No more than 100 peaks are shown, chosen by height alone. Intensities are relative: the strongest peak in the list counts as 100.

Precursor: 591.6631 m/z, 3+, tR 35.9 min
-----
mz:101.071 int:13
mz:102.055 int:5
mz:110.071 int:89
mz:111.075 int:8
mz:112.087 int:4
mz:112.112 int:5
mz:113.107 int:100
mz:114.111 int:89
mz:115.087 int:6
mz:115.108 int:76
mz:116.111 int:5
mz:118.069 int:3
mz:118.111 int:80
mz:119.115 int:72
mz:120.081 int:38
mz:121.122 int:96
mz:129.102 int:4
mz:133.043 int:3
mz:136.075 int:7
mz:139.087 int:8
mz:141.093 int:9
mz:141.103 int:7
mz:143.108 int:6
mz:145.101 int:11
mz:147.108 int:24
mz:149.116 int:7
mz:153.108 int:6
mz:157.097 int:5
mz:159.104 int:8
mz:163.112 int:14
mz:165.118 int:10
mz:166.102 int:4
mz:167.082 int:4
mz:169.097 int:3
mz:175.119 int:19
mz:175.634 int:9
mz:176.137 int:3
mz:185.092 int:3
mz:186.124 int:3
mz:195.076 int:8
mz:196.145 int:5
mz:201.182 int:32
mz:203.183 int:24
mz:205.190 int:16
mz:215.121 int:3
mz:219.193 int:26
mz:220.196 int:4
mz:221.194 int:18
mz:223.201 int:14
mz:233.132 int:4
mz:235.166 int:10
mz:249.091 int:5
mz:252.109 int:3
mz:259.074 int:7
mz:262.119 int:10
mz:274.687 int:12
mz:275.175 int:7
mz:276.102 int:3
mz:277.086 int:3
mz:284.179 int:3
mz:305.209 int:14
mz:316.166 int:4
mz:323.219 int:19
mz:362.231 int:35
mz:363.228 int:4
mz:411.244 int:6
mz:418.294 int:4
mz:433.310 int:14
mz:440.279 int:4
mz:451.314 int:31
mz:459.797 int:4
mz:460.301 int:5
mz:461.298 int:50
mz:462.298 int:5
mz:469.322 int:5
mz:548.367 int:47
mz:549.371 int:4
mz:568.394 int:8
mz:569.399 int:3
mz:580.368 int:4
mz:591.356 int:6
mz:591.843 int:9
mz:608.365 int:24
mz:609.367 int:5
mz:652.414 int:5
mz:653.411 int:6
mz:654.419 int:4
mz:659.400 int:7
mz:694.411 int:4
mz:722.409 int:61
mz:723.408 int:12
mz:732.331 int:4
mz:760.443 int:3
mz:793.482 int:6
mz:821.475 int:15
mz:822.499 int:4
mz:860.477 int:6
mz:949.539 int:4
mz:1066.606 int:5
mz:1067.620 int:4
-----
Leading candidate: (itraq8)-GVFNVQM(ox)EPK(itraq8)
Confidence: confident, 99%
Other contenders: nothing close
Chemical formula: C65[13C]14H129N19[15N]2O22S; Mass error: -4.4 ppm; Matched intensity: 57%; Cleavages seen: 8 of 9; Neutral mass: 1771.967 Da; Order not shown by the fragments: M7-E8
Annotated peaks: 101.071 = imm Q, 102.055 = imm E, 113.107 = reporter ion, 114.111 = reporter ion, 115.108 = reporter ion, 116.111 = reporter ion, 118.111 = reporter ion, 119.115 = reporter ion, 121.122 = reporter ion, 274.687 = y2++, 305.209 = cleaved tag, 362.231 = b1+, 451.314 = y1+, 461.298 = b2+, 462.298 = b2+ isotope, 548.367 = y2+, 549.371 = y2+ isotope, 580.368 = a3+, 608.365 = b3+, 609.367 = b3+ isotope, 659.400 = y3-H2O+, 694.411 = a4+, 722.409 = b4+, 723.408 = b4+ isotope, 760.443 = y4-CH4SO+, 793.482 = a5+, 821.475 = b5+, 949.539 = b6+

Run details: The sample under study is from Capra hircus. Sample details: strain: Anhui white goat; material: ovary; itraq mix: prepubertal and pubertal ovaries. Digestion protease: trypsin. MS/MS acquired on Q Exactive HF.